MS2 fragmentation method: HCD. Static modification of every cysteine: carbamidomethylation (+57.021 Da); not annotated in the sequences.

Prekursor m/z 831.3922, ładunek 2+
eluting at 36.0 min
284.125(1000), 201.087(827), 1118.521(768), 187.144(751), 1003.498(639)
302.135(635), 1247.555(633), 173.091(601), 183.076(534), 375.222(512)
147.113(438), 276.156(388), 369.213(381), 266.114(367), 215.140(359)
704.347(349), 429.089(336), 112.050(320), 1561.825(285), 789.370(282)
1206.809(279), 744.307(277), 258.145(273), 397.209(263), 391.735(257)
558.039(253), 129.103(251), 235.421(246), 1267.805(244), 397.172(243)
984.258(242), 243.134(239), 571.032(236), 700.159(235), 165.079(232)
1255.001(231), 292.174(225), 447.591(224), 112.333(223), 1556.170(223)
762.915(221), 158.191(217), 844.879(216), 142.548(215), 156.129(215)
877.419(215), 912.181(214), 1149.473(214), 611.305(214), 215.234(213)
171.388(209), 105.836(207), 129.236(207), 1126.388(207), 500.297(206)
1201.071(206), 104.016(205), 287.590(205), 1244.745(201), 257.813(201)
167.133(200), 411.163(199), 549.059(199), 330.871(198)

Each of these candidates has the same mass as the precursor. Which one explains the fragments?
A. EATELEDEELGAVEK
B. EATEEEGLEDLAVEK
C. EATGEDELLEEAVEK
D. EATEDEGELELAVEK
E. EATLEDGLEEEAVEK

E

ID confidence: 99%
Annotated peaks: 129.103 is y1-H2O, 147.113 is y1, 173.091 is a2, 183.076 is b2-H2O, 201.087 is b2, 258.145 is y2-H2O, 276.156 is y2, 284.125 is b3-H2O, 302.135 is b3, 375.222 is y3, 397.209 is b4-H2O, 704.347 is y6, 1003.498 is y9, 1118.521 is y10, 1247.555 is y11